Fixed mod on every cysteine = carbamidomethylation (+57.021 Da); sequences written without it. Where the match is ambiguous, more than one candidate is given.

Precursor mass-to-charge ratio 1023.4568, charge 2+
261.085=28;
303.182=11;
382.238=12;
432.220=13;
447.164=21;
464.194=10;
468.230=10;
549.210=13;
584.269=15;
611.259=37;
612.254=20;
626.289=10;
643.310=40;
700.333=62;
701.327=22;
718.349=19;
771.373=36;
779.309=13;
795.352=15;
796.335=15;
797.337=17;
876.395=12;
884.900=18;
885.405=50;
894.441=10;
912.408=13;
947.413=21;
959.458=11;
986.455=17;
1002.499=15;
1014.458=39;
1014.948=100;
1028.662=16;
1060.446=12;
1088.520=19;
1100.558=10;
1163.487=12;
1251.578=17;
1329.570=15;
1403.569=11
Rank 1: YNWFGQYTTNAGPGGEAGR
Probability: 99%
Not ruled out: none
Elemental formula: C91H124N26O29; Share of listed intensity explained: 66%; Bonds covered: 11 of 18; Precursor neutral mass: 2044.899 Da; Order taken from the database: Y1-N2, G5-Q6, Y7-T8, P13-G15, A17-R19
Identified fragments:
261.085=28 [b2-NH3];
303.182=11 [y3];
382.238=12 [unassigned];
432.220=13 [y4];
447.164=21 [b3-NH3];
464.194=10 [b3];
468.230=10 [unassigned];
549.210=13 [unassigned];
584.269=15 [unassigned];
611.259=37 [b4];
612.254=20 [unassigned];
626.289=10 [y7-NH3];
643.310=40 [y7];
700.333=62 [y8];
701.327=22 [unassigned];
718.349=19 [unassigned];
771.373=36 [y9];
779.309=13 [b6-NH3];
795.352=15 [unassigned];
796.335=15 [b6];
797.337=17 [unassigned];
876.395=12 [y17-NH3^2];
884.900=18 [y17^2];
885.405=50 [y10];
894.441=10 [unassigned];
912.408=13 [unassigned];
947.413=21 [unassigned];
959.458=11 [unassigned];
986.455=17 [y11];
1002.499=15 [unassigned];
1014.458=39 [precursor-H2O^2];
1014.948=100 [precursor-NH3^2];
1028.662=16 [unassigned];
1060.446=12 [b8];
1088.520=19 [unassigned];
1100.558=10 [unassigned];
1163.487=12 [unassigned];
1251.578=17 [unassigned];
1329.570=15 [b11-NH3];
1403.569=11 [b12]

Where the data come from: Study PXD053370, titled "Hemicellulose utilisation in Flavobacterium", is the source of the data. Sample source (organism): Flavobacterium sp. F52. The sample: strain: DSM2064 (UW101); material: whole cells; medium: minimal A medium with glucose. Proteolysis was carried out with trypsin. The mass spectrometer was Orbitrap Fusion.